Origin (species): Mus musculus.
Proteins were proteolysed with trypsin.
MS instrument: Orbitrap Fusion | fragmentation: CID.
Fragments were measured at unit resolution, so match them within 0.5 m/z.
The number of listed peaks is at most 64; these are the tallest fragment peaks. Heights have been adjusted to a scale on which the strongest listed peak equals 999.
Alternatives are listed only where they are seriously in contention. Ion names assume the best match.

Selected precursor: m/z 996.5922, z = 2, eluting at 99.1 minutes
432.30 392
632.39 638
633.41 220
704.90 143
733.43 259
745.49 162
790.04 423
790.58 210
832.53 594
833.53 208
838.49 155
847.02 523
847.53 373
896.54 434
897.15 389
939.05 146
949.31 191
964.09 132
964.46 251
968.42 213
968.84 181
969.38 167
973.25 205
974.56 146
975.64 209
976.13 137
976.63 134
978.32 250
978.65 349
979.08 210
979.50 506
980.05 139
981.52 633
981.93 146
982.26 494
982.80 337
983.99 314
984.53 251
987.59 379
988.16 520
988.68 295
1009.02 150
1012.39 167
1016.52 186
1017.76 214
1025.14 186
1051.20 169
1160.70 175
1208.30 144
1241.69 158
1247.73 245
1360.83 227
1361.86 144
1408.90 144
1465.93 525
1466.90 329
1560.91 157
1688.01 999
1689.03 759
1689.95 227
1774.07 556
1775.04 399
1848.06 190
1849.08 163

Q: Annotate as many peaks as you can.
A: 432.30 [y4]; 632.39 [y6]; 745.49 [y7]; 832.53 [y8]; 1408.90 [y11]; 704.90 [y11^2]; 1465.93 [y12]; 733.43 [y12^2]; 790.04 [y13^2]; 847.02 [y14^2]; 896.54 [y15^2]; 1160.70 [b9]; 1247.73 [b10]; 1360.83 [b11]; 1560.91 [b13]; 987.59 [precursor-H2O^2]; 633.41 [y6 isotope]; 833.53 [y8 isotope]; 1361.86 [b11 isotope]; 1466.90 [y12 isotope]

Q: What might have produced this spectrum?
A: SLVNLGGSK(itraq8)SISISVAR (very strong, 99%)

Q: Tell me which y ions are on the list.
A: y4, y6, y7, y8, y11, y12, y13, y14 and y15.